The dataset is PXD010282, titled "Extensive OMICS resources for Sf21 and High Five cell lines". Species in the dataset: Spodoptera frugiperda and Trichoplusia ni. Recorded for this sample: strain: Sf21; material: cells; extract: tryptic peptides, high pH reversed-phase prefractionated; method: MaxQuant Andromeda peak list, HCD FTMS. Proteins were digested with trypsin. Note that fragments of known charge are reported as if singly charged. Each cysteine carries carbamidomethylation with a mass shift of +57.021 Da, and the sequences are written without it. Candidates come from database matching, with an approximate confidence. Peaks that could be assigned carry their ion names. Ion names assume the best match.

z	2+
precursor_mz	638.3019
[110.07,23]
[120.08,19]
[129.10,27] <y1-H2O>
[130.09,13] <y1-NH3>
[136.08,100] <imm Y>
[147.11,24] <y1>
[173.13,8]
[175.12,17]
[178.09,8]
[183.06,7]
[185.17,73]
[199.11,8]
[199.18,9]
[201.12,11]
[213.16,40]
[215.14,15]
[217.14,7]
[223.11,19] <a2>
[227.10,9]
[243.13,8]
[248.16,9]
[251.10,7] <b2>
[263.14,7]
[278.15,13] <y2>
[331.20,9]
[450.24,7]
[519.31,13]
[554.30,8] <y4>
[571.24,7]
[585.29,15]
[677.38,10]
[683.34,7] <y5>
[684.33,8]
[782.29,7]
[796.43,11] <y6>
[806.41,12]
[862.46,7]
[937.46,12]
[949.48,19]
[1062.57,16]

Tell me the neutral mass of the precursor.
1274.589 Da, from (m/z − 1.00728) × 2.

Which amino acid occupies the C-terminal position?
Lysine [K].

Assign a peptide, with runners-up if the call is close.
1. YSDNIEYLMK | 0.99

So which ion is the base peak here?
The ion observed at m/z 136.08 is imm Y. It represents the immonium ion of tyrosine.

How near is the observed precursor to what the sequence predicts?
We calculate m/z 638.2999, so the error is +3.1 ppm.

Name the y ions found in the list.
y1, y2, y4, y5 and y6.